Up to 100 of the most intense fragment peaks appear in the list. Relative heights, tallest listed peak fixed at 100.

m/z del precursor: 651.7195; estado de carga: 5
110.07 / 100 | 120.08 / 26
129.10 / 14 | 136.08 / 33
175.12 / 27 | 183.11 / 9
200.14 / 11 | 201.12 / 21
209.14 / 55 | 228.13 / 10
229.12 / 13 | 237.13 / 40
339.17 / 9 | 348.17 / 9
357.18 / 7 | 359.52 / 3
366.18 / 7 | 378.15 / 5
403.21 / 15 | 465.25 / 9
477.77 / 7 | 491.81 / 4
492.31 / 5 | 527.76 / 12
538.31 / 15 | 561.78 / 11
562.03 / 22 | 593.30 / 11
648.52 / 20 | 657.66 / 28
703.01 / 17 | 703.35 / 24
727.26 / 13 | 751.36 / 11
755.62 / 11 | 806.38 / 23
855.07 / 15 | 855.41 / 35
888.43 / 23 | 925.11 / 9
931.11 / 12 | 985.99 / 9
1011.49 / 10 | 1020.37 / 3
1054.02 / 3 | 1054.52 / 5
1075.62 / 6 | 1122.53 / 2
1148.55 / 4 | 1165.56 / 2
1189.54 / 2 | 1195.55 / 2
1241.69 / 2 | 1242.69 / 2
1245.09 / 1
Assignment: HVEVQVFGDHHGNAVYLFERDC(cam)SVQRR (probable, 90%)
PTMs: carbamidomethylation on C22 | Precursor mass error: +0.7 ppm | Matched intensity: 67% | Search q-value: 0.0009 | Protein match: Methylcrotonoyl-CoA carboxylase subunit alpha, mitochondrial (MCCC1, Q96RQ3) | Location: 255-281 | Measured neutral mass: 3253.561 Da | Residues the ladder does not order: H1-V2, F7-D9, H11-E19, R20-D21, C22-R26
Matched peaks:
175.12 → y1
403.21 → y6++
359.52 → y8+++
1054.02 → y17++
703.01 → y17+++
855.07 → y21+++
237.13 → b2
366.18 → b3
465.25 → b4
593.30 → b5
1011.49 → b9
1148.55 → b10
806.38 → y12-NH3++
348.17 → b3-H2O
209.14 → a2
200.14 → internal VQ-CO
201.12 → internal VE-CO
228.13 → internal VQ
229.12 → internal VE
339.17 → internal EVQ-H2O
357.18 → internal EVQ
110.07 → immonium H
120.08 → immonium F
136.08 → immonium Y
703.35 → y17+++ M+1
855.41 → y21+++ M+1
1054.52 → y17++ M+1

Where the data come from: Organism(s): Homo sapiens. The digesting enzyme was trypsin. The peptide ions were fragmented by HCD.